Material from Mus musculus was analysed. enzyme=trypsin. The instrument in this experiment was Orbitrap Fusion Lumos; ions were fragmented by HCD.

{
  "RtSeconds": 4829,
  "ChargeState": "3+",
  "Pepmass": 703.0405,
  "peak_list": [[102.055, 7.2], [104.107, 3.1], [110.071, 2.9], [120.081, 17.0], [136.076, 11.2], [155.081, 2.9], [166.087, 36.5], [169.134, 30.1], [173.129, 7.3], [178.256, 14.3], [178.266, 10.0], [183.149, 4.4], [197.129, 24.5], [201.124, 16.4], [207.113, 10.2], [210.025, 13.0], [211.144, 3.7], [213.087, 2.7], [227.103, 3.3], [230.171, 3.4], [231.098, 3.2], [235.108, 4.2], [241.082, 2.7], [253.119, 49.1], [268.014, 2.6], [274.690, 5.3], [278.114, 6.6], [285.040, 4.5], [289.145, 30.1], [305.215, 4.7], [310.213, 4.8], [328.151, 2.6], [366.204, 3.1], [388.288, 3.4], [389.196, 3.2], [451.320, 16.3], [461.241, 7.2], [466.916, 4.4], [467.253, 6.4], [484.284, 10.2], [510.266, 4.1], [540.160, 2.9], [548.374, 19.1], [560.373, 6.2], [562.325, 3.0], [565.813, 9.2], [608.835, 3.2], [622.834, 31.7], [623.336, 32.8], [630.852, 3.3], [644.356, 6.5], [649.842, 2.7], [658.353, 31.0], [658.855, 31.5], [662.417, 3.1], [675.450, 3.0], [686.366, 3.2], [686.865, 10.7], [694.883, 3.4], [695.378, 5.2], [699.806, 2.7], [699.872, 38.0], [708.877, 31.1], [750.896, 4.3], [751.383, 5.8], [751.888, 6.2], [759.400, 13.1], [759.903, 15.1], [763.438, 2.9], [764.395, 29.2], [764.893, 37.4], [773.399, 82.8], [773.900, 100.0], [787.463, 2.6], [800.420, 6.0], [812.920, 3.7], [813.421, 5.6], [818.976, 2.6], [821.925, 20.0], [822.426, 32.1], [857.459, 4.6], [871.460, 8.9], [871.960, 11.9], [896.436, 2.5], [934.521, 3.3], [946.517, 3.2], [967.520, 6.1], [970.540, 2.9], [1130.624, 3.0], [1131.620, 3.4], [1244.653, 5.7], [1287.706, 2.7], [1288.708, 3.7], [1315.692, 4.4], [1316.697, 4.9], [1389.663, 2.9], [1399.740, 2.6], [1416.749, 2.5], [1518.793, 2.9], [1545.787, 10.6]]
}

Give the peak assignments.
y1 (166.087) | y2 (253.119) | y3 (366.204) | y5 (562.325) | b5++ (484.284) | b6 (1130.624) | b6++ (565.813) | b7 (1244.653) | b7++ (622.834) | b8 (1315.692) | b8++ (658.353) | b9 (1416.749) | b9++ (708.877) | b10 (1545.787) | b10++ (773.399) | b11++ (821.925) | b12++ (871.460) | y2-H2O (235.108) | b4-NH3 (787.463) | b8-NH3++ (649.842) | b9-H2O++ (699.872) | b10-H2O++ (764.395) | b11-H2O++ (812.920) | a3 (675.450) | a8 (1287.706) | int(PV-CO) (169.134) | int(IS-CO) (173.129) | int(PV) (197.129) | int(IS) (201.124) | int(ET-H2O) (213.087) | int(EP) (227.103) | int(ET) (231.098) | int(YN) (278.114) | int(PVI) (310.213) | int(TEP) (328.151) | imm. E (102.055) | imm. F (120.081) | imm. Y (136.076) | whole tag (305.215) | b7++ isotope (623.336) | b8++ isotope (658.855) | b10-H2O++ isotope (764.893) | b10++ isotope (773.900) | b11-H2O++ isotope (813.421) | b11++ isotope (822.426) | b12++ isotope (871.960) | b6 isotope (1131.620) | a8 isotope (1288.708) | b8 isotope (1316.697)

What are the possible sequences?
* [TMTpro]-RLETYYNATEPVISF: 99%

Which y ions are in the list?
y1, y2, y3 and y5.

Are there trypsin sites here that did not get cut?
Yes, 1: after R1.